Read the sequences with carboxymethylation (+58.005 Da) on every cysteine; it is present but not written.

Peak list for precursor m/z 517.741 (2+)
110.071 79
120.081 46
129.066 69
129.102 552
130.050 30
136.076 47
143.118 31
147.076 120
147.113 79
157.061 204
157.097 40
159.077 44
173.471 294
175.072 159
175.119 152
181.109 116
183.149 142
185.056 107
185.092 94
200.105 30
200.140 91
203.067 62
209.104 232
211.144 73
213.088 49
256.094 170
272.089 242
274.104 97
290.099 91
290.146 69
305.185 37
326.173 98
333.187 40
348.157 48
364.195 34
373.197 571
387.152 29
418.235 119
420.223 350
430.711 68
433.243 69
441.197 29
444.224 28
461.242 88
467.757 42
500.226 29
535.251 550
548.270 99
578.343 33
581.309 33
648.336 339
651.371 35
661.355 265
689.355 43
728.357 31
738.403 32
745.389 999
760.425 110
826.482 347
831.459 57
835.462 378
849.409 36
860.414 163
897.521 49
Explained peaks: 175.119 is y1; 333.187 is y3; 420.223 is y4; 535.251 is y5; 648.336 is y6; 745.389 is y7; 373.197 is y7++; 860.414 is y8; 430.711 is y8++; 175.072 is b2; 290.099 is b3; 387.152 is b4; 728.357 is y7-NH3; 364.195 is y7-H2O++; 157.061 is b2-H2O; 272.089 is b3-H2O; 147.076 is a2; 159.077 is int. GT; 183.149 is int. PL-CO; 185.056 is int. SD-H2O; 185.092 is int. DP-CO; 203.067 is int. SD; 211.144 is int. PL; 213.088 is int. DP; 326.173 is int. DPL; 441.197 is int. DPLD
Peptide matches:
1. SSDPLDSGTR [0.99]
PTMs: none | Calculated mass: 1033.4676 Da | Share of listed intensity explained: 54% | Backbone bonds with an ion: 7 of 9 | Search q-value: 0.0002 | Source protein: Synaptojanin-2 (SYNJ2, O15056) | Residues: 1433-1442 | Species: Homo sapiens | Order taken from the database: G8-T9

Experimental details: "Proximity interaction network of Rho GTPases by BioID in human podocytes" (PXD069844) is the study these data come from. Sample from Homo sapiens. Proteins were subjected to digestion with trypsin. The instrument used was Orbitrap Fusion.